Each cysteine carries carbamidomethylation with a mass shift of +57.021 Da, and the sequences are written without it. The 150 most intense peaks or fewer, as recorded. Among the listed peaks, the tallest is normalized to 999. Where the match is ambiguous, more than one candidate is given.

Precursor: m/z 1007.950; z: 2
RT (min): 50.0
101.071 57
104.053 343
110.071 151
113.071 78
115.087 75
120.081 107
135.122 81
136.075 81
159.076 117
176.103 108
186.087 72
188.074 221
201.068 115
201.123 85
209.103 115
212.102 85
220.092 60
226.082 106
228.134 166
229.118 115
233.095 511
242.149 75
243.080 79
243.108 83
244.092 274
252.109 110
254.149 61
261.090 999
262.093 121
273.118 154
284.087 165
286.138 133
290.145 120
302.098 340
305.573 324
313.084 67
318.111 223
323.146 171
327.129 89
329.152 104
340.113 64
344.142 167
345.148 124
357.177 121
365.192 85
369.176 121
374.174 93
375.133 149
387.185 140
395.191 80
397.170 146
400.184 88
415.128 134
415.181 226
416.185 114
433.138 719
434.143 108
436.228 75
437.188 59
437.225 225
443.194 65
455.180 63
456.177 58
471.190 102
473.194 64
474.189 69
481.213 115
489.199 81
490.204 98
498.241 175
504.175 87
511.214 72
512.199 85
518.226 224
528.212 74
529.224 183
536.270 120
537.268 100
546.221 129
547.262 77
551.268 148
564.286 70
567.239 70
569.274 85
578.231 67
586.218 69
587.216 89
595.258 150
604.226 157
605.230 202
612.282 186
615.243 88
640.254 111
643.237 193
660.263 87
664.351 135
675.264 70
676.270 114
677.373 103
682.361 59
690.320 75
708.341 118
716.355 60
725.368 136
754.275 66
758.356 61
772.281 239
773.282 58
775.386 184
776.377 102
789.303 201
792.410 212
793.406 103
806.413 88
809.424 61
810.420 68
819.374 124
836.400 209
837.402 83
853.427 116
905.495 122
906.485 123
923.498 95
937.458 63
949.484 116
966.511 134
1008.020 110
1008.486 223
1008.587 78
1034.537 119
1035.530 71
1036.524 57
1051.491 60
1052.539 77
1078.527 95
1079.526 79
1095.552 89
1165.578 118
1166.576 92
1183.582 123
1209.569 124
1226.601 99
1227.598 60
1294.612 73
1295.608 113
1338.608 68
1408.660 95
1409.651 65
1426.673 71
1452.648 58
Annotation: immonium Q 101.071, immonium M 104.053, immonium H 110.071, y1-NH3 159.076, y1 176.103, int. AN 186.087, int. DL-CO 201.123, int. HA 209.103, int. NE-H2O 226.082, int. LN 228.134, int. DL 229.118, a2 233.095, int. IQ 242.149, b2-H2O 243.080, int. NE 244.092, int. NH 252.109, b2 261.090, b2 isotope 262.093, y2-NH3 273.118, int. EGD-H2O 284.087, int. GDL 286.138, y2 290.145, int. EGD 302.098, b3 318.111, int. NHA 323.146, int. LNE 357.177, int. LNH 365.192, int. MEI 374.174, int. NEM 375.133, int. GDLN 400.184, b4-H2O 415.128, int. EGDL 415.181, int. EGDL isotope 416.185, b4 433.138, b4 isotope 434.143, int. LNHA 436.228, int. NHAN 437.188, y4-NH3 481.213, y4 498.241, int. NEME 504.175, a5 518.226, b5-H2O 528.212, b5 546.221, y5-NH3 595.258, y5 612.282, b6-NH3 643.237, b6 660.263, y6-NH3 708.341, y6 725.368, b7-NH3 772.281, b7-NH3 isotope 773.282, b7 789.303, y7-NH3 836.400, y7-NH3 isotope 837.402, y7 853.427, y8-NH3 949.484, y8 966.511, y9-NH3 1078.527, y9-NH3 isotope 1079.526, y9 1095.552, y10-NH3 1209.569, y10 1226.601, y10 isotope 1227.598, y11-NH3 1338.608, y12-NH3 1452.648
Putative IDs:
1) MEGDLNEMEIQLNHANR[Deamidated] (0.90)
Mods: citrullination on R17
Share of listed intensity explained: 54%
Bonds covered: 14 of 16
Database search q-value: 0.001
Order not shown by the fragments: M1-E2, H14-A15

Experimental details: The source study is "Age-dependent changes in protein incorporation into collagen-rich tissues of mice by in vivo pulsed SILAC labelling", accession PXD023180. The sample was sourced from Mus musculus. Conditions of this sample: treatment: pulsed SILAC heavy lysine diet. Proteolysis was carried out with trypsin. Fragmentation type: HCD.